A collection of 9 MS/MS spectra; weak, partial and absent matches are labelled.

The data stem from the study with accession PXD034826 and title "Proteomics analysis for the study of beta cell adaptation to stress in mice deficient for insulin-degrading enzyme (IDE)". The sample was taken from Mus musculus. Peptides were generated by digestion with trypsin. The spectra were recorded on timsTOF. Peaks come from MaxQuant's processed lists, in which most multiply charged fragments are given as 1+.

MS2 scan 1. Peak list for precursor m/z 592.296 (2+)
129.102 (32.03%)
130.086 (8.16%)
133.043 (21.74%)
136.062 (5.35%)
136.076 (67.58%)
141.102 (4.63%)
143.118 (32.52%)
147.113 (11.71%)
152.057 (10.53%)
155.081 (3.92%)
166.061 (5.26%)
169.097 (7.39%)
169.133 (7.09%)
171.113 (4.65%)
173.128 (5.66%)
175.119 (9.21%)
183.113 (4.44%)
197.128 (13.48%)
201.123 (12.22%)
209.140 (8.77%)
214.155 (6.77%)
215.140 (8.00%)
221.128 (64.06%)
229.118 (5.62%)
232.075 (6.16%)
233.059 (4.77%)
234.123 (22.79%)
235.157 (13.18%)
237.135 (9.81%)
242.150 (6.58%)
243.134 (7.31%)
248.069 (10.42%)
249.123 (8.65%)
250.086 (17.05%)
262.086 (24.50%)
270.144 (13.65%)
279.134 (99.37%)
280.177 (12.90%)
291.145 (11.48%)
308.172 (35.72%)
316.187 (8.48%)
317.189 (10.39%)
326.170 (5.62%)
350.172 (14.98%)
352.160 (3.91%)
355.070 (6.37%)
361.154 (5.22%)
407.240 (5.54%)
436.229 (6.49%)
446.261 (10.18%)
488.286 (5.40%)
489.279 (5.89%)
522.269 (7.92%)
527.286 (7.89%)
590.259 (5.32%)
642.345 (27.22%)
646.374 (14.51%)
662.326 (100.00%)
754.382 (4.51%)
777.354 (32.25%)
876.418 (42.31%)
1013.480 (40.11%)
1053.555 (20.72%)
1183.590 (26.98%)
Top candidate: [+57.0215]-LHVDPENFR (0.80)
Ion assignments:
y5 662.326
y7 876.418
y8 1013.480
b2 308.172
a1 143.118
y6 777.354
prec 1183.590
a2 280.177
y1 175.119
b4 522.269
y3 436.229
b3 407.240
b1 171.113
int HVD 352.160

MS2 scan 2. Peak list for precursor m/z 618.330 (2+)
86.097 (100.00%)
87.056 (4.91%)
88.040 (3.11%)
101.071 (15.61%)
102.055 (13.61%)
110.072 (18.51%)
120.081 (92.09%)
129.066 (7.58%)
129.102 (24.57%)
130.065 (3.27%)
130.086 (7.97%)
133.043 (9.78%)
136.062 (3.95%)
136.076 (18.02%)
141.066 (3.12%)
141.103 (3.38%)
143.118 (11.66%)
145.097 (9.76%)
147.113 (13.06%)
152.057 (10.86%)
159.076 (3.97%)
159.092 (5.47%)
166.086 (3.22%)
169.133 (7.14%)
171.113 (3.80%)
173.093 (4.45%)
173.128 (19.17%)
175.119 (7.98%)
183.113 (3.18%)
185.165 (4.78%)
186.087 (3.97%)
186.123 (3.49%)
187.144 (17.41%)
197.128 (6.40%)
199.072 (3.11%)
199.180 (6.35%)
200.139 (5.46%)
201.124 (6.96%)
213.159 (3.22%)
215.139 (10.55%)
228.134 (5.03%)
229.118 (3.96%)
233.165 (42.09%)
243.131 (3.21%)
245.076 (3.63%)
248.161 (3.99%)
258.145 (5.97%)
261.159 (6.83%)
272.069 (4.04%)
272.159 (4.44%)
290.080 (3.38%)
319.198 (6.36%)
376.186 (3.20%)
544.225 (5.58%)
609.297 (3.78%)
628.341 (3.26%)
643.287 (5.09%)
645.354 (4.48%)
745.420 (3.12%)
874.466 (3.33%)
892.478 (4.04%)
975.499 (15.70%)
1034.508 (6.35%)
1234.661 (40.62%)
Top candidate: FIDEIDAIATK (0.55)
Ion assignments:
immonium L/I 86.097
immonium F 120.081
a2 233.165
y1-H2O 129.102
y9 975.499
immonium E 102.055
y1 147.113
int EI-CO 215.139
int AT-CO 145.097
y1-NH3 130.086
int ID-CO 201.124
b2 261.159
y3 319.198
int AT 173.093
y2 248.161
int ID 229.118
int DE 245.076
int EI 243.131
b3 376.186
immonium D 88.040

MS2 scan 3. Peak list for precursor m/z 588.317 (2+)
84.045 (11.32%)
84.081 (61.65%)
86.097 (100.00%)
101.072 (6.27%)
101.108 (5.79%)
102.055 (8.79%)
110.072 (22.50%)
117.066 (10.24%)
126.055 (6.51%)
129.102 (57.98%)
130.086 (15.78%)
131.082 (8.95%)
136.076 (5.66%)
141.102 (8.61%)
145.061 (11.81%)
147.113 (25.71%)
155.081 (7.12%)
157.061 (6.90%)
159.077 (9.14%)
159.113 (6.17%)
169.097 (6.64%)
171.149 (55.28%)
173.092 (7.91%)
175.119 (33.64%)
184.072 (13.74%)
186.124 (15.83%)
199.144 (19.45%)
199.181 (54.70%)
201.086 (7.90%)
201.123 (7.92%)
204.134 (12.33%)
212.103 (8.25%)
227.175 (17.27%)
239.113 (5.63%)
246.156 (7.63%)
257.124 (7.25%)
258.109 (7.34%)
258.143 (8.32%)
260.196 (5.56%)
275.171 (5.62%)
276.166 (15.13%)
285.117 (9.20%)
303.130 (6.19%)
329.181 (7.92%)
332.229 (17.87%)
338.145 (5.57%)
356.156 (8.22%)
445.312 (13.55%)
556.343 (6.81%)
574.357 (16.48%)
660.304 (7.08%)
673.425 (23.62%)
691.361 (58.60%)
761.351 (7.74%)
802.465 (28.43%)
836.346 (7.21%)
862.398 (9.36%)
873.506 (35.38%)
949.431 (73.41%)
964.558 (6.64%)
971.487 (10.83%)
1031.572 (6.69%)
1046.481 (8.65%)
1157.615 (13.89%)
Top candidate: GSGTAEVELK[+57.0215]K (0.75)
Ion assignments:
immonium L/I 86.097
immonium K-NH3 84.081
y1-H2O 129.102
y7 873.506
y6 802.465
y1 147.113
y5 673.425
y2 332.229
y4 574.357
y1-NH3 130.086
b3-H2O 184.072
y3 445.312
b2 145.061
immonium E-H2O 84.045
a2 117.066
b4-H2O 285.117
immonium E 102.055
b5-H2O 356.156
y4-H2O 556.343
y9 1031.572
b4 303.130
immonium K 101.108

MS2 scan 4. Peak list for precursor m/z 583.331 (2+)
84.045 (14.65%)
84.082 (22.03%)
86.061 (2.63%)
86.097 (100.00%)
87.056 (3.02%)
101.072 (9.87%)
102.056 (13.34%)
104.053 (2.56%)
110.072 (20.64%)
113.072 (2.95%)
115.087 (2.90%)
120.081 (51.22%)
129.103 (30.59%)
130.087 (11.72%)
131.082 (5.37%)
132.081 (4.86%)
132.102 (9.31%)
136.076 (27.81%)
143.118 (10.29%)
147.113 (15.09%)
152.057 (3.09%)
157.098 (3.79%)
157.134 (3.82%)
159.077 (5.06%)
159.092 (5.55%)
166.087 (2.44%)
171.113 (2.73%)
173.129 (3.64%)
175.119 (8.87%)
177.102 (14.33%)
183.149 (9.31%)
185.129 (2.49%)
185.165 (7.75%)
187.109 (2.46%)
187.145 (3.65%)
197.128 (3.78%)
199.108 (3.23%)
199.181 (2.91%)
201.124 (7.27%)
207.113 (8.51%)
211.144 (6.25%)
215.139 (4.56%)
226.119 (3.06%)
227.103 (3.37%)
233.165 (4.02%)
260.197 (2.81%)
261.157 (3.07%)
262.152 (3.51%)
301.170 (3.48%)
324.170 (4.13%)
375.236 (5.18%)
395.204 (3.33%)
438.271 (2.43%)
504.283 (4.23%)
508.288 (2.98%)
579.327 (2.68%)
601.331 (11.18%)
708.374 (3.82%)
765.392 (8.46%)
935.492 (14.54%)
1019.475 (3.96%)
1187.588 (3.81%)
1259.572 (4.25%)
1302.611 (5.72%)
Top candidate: VSHALAEGLGVI (0.95)
Matched intensity: 35%
Cleavages seen: 9 of 11
Taxon: Mus musculus
Specificity: one end was not made by the enzyme
Ion assignments:
immonium L/I 86.097
immonium H 110.072
immonium E-H2O 84.045
b10 935.492
immonium E 102.056
y1 132.102
b8 765.392
b3 324.170
b7 708.374
b4 395.204
b5 508.288
b6 579.327
b2 187.109

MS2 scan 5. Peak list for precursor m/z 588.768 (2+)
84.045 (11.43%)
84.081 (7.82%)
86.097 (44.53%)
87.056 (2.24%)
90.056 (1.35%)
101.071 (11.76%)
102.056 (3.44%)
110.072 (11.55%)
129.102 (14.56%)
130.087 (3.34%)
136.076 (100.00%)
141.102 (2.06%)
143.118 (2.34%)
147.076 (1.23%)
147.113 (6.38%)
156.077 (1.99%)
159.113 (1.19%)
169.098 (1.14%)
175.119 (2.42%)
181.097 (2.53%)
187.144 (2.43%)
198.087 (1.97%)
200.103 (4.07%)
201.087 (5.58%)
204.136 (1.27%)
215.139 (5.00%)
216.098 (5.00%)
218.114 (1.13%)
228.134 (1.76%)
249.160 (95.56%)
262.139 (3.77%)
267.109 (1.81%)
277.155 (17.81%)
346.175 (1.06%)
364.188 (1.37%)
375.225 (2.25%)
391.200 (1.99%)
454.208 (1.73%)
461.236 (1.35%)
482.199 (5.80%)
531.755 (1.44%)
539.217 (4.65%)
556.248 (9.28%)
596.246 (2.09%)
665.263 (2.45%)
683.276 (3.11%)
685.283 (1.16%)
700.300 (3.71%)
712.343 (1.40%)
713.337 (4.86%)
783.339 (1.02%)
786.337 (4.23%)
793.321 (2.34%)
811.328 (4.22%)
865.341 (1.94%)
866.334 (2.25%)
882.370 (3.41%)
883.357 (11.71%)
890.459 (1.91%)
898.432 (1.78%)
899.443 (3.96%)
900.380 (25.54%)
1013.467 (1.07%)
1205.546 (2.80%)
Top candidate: YINTEHGGSQA (0.99)
Matched intensity: 78%
Cleavages seen: 6 of 10
Taxon: Mus musculus
Specificity: one end was not made by the enzyme
Ion assignments:
immonium Y 136.076
a2 249.160
immonium L/I 86.097
y9 900.380
b2 277.155
immonium Q 101.071
y9-NH3 883.357
immonium H 110.072
immonium E-H2O 84.045
y6 556.248
int NTEH 482.199
y2-NH3 201.087
int NT 216.098
y6-NH3 539.217
y8 786.337
y2-H2O 200.103
immonium E 102.056
y9-H2O 882.370
immonium N 87.056
b3 391.200
int NT-H2O 198.087
int EH 267.109
int IN 228.134
y1 90.056
y2 218.114
y10 1013.467

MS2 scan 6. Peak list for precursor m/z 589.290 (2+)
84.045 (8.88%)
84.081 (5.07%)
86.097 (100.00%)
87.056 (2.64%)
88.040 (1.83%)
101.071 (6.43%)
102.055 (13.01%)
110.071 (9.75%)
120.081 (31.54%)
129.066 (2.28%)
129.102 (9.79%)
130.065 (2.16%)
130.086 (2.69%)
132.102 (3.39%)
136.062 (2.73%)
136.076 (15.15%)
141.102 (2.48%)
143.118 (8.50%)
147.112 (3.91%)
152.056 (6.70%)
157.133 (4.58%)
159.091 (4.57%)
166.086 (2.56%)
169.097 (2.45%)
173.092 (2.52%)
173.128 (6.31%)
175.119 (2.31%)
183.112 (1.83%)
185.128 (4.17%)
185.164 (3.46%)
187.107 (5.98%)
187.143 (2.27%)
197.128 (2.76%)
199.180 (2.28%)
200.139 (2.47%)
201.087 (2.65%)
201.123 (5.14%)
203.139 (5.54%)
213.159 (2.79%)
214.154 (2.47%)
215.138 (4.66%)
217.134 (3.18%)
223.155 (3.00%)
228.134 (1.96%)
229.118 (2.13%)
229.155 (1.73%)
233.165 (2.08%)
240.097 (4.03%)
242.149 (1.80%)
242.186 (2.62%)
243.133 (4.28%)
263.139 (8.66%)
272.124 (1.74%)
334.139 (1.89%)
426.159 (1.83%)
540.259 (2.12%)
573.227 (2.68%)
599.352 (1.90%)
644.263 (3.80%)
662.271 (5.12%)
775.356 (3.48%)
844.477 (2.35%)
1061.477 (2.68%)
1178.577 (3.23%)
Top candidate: EQADFAIEALA (0.55)
Ion assignments:
immonium L/I 86.097
immonium F 120.081
a1 102.055
immonium E-H2O 84.045
immonium Q 101.071
y2 203.139
b6 662.271
int IE-CO 215.138
int IE 243.133
y2-H2O 185.128
b2-H2O 240.097
b6-H2O 644.263
b7 775.356
b5-H2O 573.227
int EA 201.087
int EA-CO 173.092
int ADF 334.139
immonium D 88.040
b4-H2O 426.159

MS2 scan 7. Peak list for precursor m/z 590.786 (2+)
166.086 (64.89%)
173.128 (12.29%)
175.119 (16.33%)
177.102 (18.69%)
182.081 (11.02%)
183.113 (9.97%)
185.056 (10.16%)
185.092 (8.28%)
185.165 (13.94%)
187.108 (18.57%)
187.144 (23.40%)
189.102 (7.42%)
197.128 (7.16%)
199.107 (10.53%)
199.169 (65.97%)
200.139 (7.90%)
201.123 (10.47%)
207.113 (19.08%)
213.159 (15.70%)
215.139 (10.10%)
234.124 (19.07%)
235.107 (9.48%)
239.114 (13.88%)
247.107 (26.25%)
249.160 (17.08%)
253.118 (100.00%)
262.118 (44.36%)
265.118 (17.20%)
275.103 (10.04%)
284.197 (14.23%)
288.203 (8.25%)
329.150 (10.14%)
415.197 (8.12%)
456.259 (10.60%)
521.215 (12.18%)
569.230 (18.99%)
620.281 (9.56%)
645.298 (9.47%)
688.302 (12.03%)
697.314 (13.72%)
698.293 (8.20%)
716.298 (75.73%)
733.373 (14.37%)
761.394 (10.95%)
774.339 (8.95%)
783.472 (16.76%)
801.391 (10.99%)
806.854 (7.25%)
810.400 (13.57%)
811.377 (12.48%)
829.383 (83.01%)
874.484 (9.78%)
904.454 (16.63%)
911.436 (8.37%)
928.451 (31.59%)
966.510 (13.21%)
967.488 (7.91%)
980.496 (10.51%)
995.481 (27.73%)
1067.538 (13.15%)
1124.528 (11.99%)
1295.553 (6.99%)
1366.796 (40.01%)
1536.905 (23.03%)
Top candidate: THSDQFLVSF (0.99)
Matched intensity: 37%
Cleavages seen: 6 of 9
Taxon: Mus musculus
Specificity: one end was not made by the enzyme
Ion assignments:
y2 253.118
b7 829.383
b6 716.298
y1 166.086
b8 928.451
b5 569.230
b2 239.114
b7-H2O 811.377
a6 688.302
a7 801.391
y2-H2O 235.107
b6-H2O 698.293
b7++ 415.197

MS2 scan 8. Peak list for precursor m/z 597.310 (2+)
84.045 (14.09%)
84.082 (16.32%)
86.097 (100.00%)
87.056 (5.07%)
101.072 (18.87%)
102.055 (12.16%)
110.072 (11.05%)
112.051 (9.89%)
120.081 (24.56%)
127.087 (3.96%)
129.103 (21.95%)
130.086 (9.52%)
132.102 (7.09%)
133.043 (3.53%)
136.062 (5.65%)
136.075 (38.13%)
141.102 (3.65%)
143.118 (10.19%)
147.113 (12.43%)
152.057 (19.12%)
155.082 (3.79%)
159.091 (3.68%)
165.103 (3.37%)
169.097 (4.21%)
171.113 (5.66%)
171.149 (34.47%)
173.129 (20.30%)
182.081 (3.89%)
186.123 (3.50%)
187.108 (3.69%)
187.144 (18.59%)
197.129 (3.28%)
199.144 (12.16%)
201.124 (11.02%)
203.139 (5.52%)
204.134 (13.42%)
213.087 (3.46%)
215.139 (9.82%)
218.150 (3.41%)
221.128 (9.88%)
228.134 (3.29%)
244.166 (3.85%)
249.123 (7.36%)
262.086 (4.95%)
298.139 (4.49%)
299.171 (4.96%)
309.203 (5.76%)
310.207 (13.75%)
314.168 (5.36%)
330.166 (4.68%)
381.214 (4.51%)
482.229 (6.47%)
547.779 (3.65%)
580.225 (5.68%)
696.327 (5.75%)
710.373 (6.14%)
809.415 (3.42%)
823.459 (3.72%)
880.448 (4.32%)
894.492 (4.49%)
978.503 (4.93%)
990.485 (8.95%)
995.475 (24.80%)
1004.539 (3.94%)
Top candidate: VVDALGNAIDGK and a sodium ion in place of a proton (+21.982 Da), position not fixed by the fragments (0.90)
Taxon: Mus musculus
Ion assignments:
immonium L/I 86.097
a2 171.149
y10 995.475
y1-H2O 129.103
immonium K-NH3 84.082
y2 204.134
y1 147.113
b2 199.144
y1-NH3 130.086
b10 990.485
y7 696.327
b3 314.168
immonium N 87.056
int NAI 299.171
y9 880.448
y2-NH3 187.108
y11++ 547.779
y2-H2O 186.123
y8 809.415

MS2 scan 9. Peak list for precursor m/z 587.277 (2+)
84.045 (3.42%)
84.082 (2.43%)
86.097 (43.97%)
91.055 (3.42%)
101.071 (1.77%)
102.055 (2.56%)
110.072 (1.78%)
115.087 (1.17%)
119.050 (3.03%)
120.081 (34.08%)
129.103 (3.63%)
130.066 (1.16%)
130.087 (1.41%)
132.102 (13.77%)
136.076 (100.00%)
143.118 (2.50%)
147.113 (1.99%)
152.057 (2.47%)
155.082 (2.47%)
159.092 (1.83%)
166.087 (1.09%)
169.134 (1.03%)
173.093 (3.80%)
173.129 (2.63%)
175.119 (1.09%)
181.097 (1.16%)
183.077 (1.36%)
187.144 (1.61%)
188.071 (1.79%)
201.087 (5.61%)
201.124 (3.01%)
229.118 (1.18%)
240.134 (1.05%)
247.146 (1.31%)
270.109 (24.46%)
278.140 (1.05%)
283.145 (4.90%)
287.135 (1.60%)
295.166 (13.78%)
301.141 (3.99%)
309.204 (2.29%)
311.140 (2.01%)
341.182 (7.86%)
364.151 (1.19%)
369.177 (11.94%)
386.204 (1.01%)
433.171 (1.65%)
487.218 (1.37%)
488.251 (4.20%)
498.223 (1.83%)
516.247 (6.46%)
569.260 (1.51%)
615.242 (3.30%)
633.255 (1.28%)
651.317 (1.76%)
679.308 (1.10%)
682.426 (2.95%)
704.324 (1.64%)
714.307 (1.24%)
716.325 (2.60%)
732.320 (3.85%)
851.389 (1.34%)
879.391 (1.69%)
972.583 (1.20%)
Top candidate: EAYPGDVFYL (0.99)
Matched intensity: 79%
Cleavages seen: 6 of 9
Taxon: Mus musculus
Specificity: one end was not made by the enzyme
Ion assignments:
immonium Y 136.076
immonium L/I 86.097
immonium F 120.081
int PGD 270.109
y2 295.166
y1 132.102
int PGDV 369.177
int PGDVF 516.247
b2 201.087
int FY-CO 283.145
b7 732.320
a2 173.093
immonium E-H2O 84.045
b6-H2O 615.242
a1 102.055
int PG 155.082
int FY 311.140
b8 879.391
int YPGD 433.171
a7 704.324
b2-H2O 183.077
a8 851.389
int VF 247.146
b6 633.255
b7-H2O 714.307
b3 364.151
int PGDVFY 679.308